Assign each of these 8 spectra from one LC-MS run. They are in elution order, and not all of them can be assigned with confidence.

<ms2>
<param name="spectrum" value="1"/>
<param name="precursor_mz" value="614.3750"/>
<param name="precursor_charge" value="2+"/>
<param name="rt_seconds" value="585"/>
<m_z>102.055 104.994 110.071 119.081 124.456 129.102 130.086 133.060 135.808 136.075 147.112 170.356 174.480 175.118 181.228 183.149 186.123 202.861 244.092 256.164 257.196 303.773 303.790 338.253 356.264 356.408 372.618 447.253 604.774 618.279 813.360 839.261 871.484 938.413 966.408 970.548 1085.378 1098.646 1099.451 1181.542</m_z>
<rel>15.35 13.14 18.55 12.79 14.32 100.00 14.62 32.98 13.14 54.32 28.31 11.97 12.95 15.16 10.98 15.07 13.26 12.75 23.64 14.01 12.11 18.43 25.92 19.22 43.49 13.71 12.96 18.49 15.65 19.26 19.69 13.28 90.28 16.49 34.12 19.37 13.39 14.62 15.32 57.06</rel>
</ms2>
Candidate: KKVPVEVVSNK at M+1 (confidence 99%)
What each peak is: y1 = 147.112, y4 = 447.253, y8 = 871.484, y9 = 970.548, y10 = 1098.646, b2 = 257.196, b3 = 356.264, y1-H2O = 129.102, y1-NH3 = 130.086, b3-H2O = 338.253, immonium E = 102.055

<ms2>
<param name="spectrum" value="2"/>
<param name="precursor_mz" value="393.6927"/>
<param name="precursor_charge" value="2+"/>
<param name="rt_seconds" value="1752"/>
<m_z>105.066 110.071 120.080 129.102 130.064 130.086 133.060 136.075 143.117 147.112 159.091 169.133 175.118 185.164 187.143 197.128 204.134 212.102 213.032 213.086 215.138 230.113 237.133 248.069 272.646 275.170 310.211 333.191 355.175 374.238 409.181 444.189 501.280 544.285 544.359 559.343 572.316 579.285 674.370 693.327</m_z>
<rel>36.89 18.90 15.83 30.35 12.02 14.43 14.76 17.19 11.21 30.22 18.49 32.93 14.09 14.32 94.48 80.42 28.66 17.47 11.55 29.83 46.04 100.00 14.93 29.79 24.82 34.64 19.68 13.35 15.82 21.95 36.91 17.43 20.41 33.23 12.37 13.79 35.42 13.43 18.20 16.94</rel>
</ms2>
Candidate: SC(+57.02)PVLPN (confidence 95%)
What each peak is: y1 = 133.060, y2 = 230.113, b2 = 248.069, b4 = 444.189, y2-H2O = 212.102, y2-NH3 = 213.086

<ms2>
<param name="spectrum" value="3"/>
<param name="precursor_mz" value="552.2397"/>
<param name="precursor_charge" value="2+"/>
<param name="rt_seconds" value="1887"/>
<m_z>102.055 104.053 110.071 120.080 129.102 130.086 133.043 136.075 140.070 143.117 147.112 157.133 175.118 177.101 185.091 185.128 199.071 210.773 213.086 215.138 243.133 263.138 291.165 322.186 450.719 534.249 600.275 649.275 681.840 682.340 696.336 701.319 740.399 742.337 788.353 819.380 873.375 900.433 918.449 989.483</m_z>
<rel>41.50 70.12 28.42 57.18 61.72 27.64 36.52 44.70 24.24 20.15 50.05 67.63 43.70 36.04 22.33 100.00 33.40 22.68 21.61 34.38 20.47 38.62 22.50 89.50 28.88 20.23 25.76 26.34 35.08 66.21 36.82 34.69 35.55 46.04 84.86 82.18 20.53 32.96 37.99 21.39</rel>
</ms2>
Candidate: ETMSMDYVK (confidence 80%); alternatively other (confidence 20%)
What each peak is: y1 = 147.112, y6 = 742.337, y7 = 873.375, y1-H2O = 129.102, y1-NH3 = 130.086, b2-H2O = 213.086, a1 = 102.055, immonium M = 104.053, immonium Y = 136.075

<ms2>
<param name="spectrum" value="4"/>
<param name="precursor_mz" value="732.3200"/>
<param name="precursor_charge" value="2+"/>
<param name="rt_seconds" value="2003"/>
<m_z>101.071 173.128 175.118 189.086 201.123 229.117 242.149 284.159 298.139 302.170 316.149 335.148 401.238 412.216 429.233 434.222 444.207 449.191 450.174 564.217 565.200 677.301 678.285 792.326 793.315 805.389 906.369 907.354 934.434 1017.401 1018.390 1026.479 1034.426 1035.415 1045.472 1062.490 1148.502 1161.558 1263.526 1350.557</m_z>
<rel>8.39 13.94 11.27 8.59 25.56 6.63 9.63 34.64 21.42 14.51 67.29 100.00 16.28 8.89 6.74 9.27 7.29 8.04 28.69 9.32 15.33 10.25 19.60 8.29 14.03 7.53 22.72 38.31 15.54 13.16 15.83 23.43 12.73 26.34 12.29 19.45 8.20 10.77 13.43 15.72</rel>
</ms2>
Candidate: ISDLQNDLDN(+0.98)C(+57.02)R (confidence 95%)
What each peak is: y1 = 175.118, y2 = 335.148, y3 = 450.174, y4 = 565.200, y5 = 678.285, y6 = 793.315, y7 = 907.354, y8 = 1035.415, y9 = 1148.502, y10 = 1263.526, y11 = 1350.557, b2 = 201.123, b3 = 316.149, b4 = 429.233, y8-H2O = 1017.401, y8-NH3 = 1018.390, b3-H2O = 298.139, a2 = 173.128, a4 = 401.238, int. DL = 229.117, int. LQ = 242.149, int. SDLQ = 444.207, immonium Q = 101.071

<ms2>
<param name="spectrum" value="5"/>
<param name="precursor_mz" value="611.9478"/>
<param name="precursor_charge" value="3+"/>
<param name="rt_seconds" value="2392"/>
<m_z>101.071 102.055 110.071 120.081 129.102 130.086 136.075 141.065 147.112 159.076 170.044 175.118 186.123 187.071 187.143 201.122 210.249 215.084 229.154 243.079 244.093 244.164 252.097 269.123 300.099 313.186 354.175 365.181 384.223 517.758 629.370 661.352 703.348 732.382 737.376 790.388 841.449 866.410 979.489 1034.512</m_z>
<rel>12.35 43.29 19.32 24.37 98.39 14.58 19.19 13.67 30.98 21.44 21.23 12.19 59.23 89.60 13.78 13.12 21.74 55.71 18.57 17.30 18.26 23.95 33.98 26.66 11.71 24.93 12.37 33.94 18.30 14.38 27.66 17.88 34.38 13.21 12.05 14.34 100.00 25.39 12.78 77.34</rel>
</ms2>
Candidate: C(+39.99)VGEGEGKPFEGTQVEK (confidence 40%); alternatively other (confidence 60%)
What each peak is: y1 = 147.112, y6 = 661.352, y7 = 790.388, y9 = 1034.512, y9^2+ = 517.758, y13^2+ = 703.348, b2 = 243.079, b3 = 300.099, y1-H2O = 129.102, y1-NH3 = 130.086, a2 = 215.084, int. GEG = 244.093, immonium Q = 101.071, immonium E = 102.055, immonium F = 120.081

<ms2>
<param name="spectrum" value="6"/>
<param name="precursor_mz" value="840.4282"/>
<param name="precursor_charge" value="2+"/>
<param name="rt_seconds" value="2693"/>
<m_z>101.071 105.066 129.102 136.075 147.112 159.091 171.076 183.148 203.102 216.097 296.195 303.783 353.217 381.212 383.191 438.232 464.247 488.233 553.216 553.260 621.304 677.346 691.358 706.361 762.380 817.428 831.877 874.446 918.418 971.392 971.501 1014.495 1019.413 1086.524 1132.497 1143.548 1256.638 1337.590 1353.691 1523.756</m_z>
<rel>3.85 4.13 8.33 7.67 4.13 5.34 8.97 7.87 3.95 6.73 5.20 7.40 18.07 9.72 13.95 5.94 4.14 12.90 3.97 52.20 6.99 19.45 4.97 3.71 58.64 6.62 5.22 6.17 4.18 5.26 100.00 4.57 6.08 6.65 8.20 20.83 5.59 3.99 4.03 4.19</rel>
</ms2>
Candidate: GVP(+15.99)GPIGDPGPVGFQGGR (confidence 75%); alternatively other (confidence 25%)
What each peak is: y6 = 621.304, y8 = 817.428, y9 = 874.446, y10 = 971.501, y11 = 1086.524, y12 = 1143.548, y13 = 1256.638, y14 = 1353.691, y14^2+ = 677.346, y16 = 1523.756, y16^2+ = 762.380, a2 = 129.102, int. P(+15.99)G = 171.076, int. P(+15.99)GPI = 381.212, int. PIGD = 383.191, int. P(+15.99)GPIG = 438.232, int. P(+15.99)GPIGD = 553.260, immonium Q = 101.071

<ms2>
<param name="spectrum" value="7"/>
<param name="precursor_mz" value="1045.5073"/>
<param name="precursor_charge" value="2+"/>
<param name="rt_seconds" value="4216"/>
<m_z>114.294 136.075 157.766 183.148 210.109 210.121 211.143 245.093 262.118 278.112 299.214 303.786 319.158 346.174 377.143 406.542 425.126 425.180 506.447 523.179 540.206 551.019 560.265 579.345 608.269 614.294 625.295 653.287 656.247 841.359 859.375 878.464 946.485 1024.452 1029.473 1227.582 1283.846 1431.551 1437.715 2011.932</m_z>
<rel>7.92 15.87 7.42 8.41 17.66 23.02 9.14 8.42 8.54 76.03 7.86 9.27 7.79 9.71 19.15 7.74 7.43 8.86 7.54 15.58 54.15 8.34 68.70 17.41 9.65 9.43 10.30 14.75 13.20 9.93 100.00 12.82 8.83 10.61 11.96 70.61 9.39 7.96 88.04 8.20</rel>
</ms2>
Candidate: YNFDIPLPTGLP(+15.99)GEP(+15.99)GADGK (confidence 40%); alternatively other (confidence 60%)
What each peak is: y3 = 319.158, y6 = 560.265, y9 = 859.375, y11 = 1029.473, y13 = 1227.582, y13^2+ = 614.294, y15 = 1437.715, b2 = 278.112, b3 = 425.180, b4 = 540.206, b5 = 653.287, y9-H2O = 841.359, b4-NH3 = 523.179, a5 = 625.295, int. IP-CO = 183.148, int. IP = 211.143, int. NF = 262.118, int. NFD = 377.143, int. PLPTGL = 579.345, immonium Y = 136.075

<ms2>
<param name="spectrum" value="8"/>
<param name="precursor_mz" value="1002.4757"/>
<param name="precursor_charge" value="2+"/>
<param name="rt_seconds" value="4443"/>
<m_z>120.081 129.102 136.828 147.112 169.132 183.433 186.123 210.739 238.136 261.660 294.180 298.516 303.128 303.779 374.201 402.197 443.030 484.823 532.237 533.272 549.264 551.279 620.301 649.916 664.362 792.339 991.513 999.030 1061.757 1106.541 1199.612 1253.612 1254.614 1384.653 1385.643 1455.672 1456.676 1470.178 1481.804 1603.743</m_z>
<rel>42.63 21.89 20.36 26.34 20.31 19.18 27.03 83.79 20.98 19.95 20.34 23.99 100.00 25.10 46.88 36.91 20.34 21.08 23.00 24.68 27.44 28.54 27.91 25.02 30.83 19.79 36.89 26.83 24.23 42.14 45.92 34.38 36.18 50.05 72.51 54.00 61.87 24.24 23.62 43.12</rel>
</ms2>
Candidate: TSNVFAMFDQAQIQEFK (confidence 99%)
What each peak is: y1 = 147.112, y2 = 294.180, y4 = 551.279, y5 = 664.362, y8 = 991.513, y9 = 1106.541, y10 = 1253.612, y11 = 1384.653, b3 = 303.128, b4 = 402.197, b5 = 549.264, b6 = 620.301, y1-H2O = 129.102, y4-H2O = 533.272, b5-NH3 = 532.237, a4 = 374.201, immonium F = 120.081, y10 isotope = 1254.614

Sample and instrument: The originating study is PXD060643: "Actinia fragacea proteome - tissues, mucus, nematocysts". The sample originates from Actinia fragacea. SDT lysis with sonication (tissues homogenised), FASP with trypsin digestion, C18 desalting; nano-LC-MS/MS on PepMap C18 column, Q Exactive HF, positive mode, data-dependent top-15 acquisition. Sample conditions: extract: SDT buffer protein extract, trypsin digest. Protease used: trypsin. Fragmentation: HCD; instrument: Q Exactive HF.